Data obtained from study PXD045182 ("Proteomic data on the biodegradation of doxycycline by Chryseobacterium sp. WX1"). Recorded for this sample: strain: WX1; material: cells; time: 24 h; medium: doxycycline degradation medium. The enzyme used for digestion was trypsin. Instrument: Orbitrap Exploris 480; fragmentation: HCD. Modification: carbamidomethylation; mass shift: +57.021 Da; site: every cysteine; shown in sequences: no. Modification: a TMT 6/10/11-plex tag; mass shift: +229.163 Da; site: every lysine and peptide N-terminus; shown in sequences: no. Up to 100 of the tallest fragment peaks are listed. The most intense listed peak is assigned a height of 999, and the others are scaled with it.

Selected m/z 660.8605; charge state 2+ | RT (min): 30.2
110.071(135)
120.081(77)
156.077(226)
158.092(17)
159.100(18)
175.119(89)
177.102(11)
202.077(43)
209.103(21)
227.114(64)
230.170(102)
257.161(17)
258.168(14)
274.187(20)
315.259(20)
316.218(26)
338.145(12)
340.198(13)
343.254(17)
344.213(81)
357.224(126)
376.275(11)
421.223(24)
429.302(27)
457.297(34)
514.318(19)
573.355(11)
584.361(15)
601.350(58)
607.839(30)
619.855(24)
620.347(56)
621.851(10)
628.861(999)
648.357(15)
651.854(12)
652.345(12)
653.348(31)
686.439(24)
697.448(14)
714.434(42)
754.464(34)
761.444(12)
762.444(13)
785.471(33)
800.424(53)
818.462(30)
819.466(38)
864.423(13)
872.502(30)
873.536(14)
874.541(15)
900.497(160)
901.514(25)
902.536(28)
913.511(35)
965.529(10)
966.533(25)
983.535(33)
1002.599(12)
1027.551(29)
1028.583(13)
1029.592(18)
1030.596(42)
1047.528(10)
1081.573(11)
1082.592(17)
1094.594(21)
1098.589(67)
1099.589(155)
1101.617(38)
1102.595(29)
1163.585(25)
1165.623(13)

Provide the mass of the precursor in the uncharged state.
Result 1319.706 Da; calc: (m/z − 1.00728) × 2.

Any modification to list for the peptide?
Yes, the peptide is modified: oxidation on M8.

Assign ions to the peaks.
175.12 -> y1, 274.19 -> y2, 421.22 -> y3, 864.42 -> y8, 344.21 -> b1, 457.30 -> b2, 514.32 -> b3, 601.35 -> b4, 714.43 -> b5, 785.47 -> b6, 900.50 -> b7, 1047.53 -> b8, 158.09 -> y1-NH3, 257.16 -> y2-NH3, 357.22 -> y3-CH4SO, 800.42 -> y8-CH4SO, 913.51 -> y9-CH4SO, 983.54 -> b8-CH4SO, 316.22 -> a1, 429.30 -> a2, 573.36 -> a4, 686.44 -> a5, 872.50 -> a7, 628.86 -> precursor-CH4SO²⁺, 651.85 -> precursor-H2O²⁺, 652.35 -> precursor-NH3²⁺, 230.17 -> cleaved tag

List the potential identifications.
  NLGSIADM(ox)VR (prob. 99%)

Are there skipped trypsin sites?
Zero.

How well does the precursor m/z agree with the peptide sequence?
Expected m/z 660.8608; deviation -0.4 ppm.